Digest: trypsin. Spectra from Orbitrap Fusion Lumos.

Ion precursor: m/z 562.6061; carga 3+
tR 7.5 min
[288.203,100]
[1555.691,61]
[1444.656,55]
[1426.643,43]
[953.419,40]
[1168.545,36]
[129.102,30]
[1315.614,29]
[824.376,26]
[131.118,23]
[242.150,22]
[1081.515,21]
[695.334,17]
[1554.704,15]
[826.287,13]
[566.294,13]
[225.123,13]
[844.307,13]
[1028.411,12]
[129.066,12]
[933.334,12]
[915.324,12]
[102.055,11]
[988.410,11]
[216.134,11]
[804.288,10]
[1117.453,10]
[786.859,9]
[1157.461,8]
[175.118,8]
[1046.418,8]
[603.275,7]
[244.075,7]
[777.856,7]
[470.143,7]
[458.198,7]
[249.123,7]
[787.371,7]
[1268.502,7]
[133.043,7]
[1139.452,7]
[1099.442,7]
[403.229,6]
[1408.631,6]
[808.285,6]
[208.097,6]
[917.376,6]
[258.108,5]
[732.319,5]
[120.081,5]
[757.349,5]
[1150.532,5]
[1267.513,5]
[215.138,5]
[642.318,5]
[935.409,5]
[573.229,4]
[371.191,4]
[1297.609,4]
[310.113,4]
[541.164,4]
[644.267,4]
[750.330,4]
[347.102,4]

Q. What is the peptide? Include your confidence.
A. LQEFSKEEEYDIR (99%)

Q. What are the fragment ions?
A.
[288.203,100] y2
[1555.691,61] y12-NH3
[1444.656,55] y11
[1426.643,43] y11-H2O
[953.419,40] y7
[1168.545,36] y9
[129.102,30] ?
[1315.614,29] y10
[824.376,26] y6
[131.118,23] ?
[242.150,22] b2
[1081.515,21] y8
[695.334,17] y5
[1554.704,15] y12-H2O
[826.287,13] ?
[566.294,13] y4
[225.123,13] b2-NH3
[844.307,13] ?
[1028.411,12] ?
[129.066,12] ?
[933.334,12] ?
[915.324,12] ?
[102.055,11] immonium E
[988.410,11] ?
[216.134,11] internal-SK
[804.288,10] ?
[1117.453,10] ?
[786.859,9] y12++
[1157.461,8] ?
[175.118,8] y1
[1046.418,8] ?
[603.275,7] ?
[244.075,7] ?
[777.856,7] y12-H2O++
[470.143,7] ?
[458.198,7] ?
[249.123,7] ?
[787.371,7] ?
[1268.502,7] ?
[133.043,7] ?
[1139.452,7] ?
[1099.442,7] ?
[403.229,6] y3
[1408.631,6] ?
[808.285,6] ?
[208.097,6] ?
[917.376,6] ?
[258.108,5] internal-QE
[732.319,5] ?
[120.081,5] immonium F
[757.349,5] ?
[1150.532,5] y9-H2O
[1267.513,5] ?
[215.138,5] ?
[642.318,5] ?
[935.409,5] y7-H2O
[573.229,4] ?
[371.191,4] b3
[1297.609,4] y10-H2O
[310.113,4] ?
[541.164,4] ?
[644.267,4] ?
[750.330,4] ?
[347.102,4] ?